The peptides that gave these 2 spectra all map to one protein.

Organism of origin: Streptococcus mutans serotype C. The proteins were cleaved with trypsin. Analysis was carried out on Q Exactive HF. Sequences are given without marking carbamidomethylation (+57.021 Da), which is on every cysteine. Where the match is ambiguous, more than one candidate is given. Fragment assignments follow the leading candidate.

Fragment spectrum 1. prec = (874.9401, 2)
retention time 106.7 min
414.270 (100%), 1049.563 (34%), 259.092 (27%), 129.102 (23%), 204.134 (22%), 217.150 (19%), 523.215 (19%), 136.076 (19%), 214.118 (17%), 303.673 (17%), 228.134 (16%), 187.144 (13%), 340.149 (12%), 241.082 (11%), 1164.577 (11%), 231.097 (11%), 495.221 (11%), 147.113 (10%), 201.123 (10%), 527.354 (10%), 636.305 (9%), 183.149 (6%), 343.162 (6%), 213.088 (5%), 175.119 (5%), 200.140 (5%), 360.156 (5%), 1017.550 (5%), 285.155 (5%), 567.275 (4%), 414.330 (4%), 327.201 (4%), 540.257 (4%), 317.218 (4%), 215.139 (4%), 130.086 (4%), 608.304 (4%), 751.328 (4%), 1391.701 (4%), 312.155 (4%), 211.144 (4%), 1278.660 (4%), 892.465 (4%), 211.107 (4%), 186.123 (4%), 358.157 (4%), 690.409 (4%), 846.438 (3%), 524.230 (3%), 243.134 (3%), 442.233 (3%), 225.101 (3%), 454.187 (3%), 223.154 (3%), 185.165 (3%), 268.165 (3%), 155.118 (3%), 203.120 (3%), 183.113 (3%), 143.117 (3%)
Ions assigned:
m/z 129.10: y1-H2O
m/z 130.09: y1-NH3
m/z 136.08: immonium Y
m/z 147.11: y1
m/z 183.15: int(IP-CO)
m/z 186.12: y2-H2O
m/z 200.14: int(NL-CO)
m/z 204.13: y2
m/z 211.14: int(IP)
m/z 213.09: int(DP)
m/z 214.12: int(VN)
m/z 228.13: int(NL)
m/z 231.10: a2
m/z 241.08: b2-H2O
m/z 259.09: b2
m/z 268.17: int(PLG)
m/z 317.22: y3
m/z 327.20: int(VNL)
m/z 340.15: b3-H2O
m/z 343.16: int(EVN)
m/z 358.16: b3
m/z 360.16: int(PDF)
m/z 414.27: y4
m/z 454.19: b4-H2O
m/z 523.22: int(PDFY)
m/z 527.35: y5
m/z 567.28: b5-H2O
m/z 636.31: int(PDFYI)
m/z 690.41: y6
m/z 1049.56: y9
m/z 1164.58: y10
m/z 1391.70: y12
Peptide candidates:
#1 EEVNLDPDFYIPLGK (prob. 99%)

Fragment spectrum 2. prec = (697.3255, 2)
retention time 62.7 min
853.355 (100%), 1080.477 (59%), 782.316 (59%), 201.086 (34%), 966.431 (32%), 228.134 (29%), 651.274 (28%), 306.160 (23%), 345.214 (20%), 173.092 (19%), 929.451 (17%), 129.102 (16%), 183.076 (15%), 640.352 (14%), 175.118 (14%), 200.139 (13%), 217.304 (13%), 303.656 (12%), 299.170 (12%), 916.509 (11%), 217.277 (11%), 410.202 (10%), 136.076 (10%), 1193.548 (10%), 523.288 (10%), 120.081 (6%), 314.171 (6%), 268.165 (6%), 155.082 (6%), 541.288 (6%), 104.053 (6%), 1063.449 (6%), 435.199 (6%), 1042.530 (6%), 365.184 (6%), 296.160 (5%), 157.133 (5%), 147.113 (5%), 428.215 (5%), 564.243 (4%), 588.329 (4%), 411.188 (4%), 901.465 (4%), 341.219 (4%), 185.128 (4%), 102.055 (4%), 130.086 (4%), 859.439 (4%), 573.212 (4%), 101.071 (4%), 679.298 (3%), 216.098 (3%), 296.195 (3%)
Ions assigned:
m/z 102.06: a1
m/z 104.05: immonium M
m/z 157.13: int(AI-CO)
m/z 173.09: a2
m/z 175.12: y1
m/z 183.08: b2-H2O
m/z 185.13: int(AI)
m/z 200.14: int(IN-CO)
m/z 201.09: b2
m/z 228.13: int(IN)
m/z 296.16: b3-H2O
m/z 299.17: int(AIN)
m/z 306.16: y2
m/z 314.17: b3
m/z 341.22: int(INL)
m/z 410.20: b4-H2O
m/z 411.19: b4-NH3
m/z 428.22: b4
m/z 435.20: y3
m/z 523.29: b5-H2O
m/z 541.29: b5
m/z 564.24: y4
m/z 651.27: y5
m/z 782.32: y6
m/z 853.36: y7
m/z 966.43: y8
m/z 1063.45: y9-NH3
m/z 1080.48: y9
m/z 1193.55: y10
Peptide candidates:
#1 EAINLAMSEEMR (prob. 99%)

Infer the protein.
Alpha-ketoacid dehydrogenase subunit beta (IGS65_008295, A0AAX1K1N5).

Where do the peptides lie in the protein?
EAINLAMSEEMR (11-22), EEVNLDPDFYIPLGK (184-198).

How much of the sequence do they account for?
The sequence coverage is 27 of 331 residues, equal to 8%.